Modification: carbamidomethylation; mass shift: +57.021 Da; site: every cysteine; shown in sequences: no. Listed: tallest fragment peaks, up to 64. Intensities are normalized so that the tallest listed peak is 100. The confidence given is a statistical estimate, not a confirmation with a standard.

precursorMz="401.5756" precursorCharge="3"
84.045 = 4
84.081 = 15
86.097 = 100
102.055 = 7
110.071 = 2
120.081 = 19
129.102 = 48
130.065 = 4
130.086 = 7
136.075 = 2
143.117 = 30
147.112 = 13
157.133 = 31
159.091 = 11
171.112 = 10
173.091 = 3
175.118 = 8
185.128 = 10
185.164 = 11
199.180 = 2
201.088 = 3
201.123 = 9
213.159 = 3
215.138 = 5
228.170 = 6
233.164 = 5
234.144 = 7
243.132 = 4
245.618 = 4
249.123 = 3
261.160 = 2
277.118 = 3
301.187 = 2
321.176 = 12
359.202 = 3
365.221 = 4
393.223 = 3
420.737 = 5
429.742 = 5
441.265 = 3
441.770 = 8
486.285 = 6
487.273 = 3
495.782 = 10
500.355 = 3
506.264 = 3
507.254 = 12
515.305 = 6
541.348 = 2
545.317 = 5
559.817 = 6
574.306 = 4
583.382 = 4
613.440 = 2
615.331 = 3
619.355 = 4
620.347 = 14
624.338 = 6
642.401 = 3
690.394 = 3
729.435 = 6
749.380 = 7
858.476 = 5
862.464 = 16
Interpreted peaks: {"immonium E-H2O": 84.045, "immonium K-NH3": 84.081, "immonium L/I": 86.097, "immonium E": 102.055, "y1-H2O": 129.102, "y1-NH3": 130.086, "y1": 147.112, "immonium W": 159.091, "a2": 185.164, "b2": 213.159, "int. IE-CO": 215.138, "int. VK": 228.170, "y2": 234.144, "int. IE": 243.132, "y4-NH3++": 245.618, "y3": 321.176, "b7++": 441.770, "y8-NH3++": 487.273, "y8++": 495.782, "y4": 507.254, "y9++": 545.317, "b5": 583.382, "y6": 749.380, "y7": 862.464}
Leading candidate: IVKIEIWSSK
Confidence: secure
Next best: none
Mods: none
Chemical formula: C57H95N13O15
Calculated mass: 1201.7071 Da
Backbone bonds with an ion: 9 of 9
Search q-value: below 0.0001
Source protein: Uncharacterized protein (100679541, A0A7M7GDR0)
Organism: Nasonia vitripennis
Order taken from the database: none

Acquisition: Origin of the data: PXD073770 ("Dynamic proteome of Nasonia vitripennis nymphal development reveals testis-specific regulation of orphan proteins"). Origin (species): Nasonia vitripennis. Proteolysis: trypsin. Mass spectrometer used: Q Exactive HF.